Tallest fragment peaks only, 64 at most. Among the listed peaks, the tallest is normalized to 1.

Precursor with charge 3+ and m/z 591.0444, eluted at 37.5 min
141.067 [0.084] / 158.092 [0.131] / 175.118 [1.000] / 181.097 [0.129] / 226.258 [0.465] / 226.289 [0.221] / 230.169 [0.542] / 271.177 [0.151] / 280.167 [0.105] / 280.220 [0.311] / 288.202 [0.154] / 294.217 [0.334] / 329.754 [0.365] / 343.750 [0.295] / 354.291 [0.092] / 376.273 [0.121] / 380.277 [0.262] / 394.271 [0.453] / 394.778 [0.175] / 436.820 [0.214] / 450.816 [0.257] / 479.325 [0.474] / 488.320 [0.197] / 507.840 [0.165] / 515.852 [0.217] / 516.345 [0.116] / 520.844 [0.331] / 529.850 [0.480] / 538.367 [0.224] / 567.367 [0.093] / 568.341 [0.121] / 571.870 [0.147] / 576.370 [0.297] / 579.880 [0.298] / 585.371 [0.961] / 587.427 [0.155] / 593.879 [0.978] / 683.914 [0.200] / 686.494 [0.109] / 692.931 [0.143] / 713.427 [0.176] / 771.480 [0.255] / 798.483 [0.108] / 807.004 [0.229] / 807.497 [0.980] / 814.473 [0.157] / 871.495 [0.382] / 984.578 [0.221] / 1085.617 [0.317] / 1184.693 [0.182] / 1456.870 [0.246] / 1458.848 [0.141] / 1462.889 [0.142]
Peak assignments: 175.12 (y1), 288.20 (y2), 488.32 (y4), 585.37 (y5), 713.43 (y6), 814.47 (y7), 871.50 (y8), 984.58 (y9), 1085.62 (y10), 1184.69 (y11), 587.43 (b1), 294.22 (b1++), 686.49 (b2), 343.75 (b2++), 394.27 (b3++), 450.82 (b4++), 479.33 (b5++), 529.85 (b6++), 593.88 (b7++), 692.93 (b9++), 158.09 (y1-NH3), 271.18 (y2-NH3), 568.34 (y5-NH3), 520.84 (b6-H2O++), 230.17 (cleaved tag)
Proposed peptide: [TMT6plex]-K[TMT6plex]VTLGTQPTVLR (99%)
Chemical formula: C74[13C]8H145N19[15N]2O21
Share of listed intensity explained: 58%
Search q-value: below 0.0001
Protein's organism: Homo sapiens
Observed mass: 1770.111 Da

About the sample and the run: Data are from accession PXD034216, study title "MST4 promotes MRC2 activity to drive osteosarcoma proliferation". The origin of the sample is Homo sapiens. Recorded for this sample: strain: SaOS-2; material: osteosarcoma cells; tmt mix: MST4 overexpression and empty vector control, three replicates each. Enzymatic digestion was performed using trypsin. Instrument = Orbitrap Fusion; fragmentation = HCD.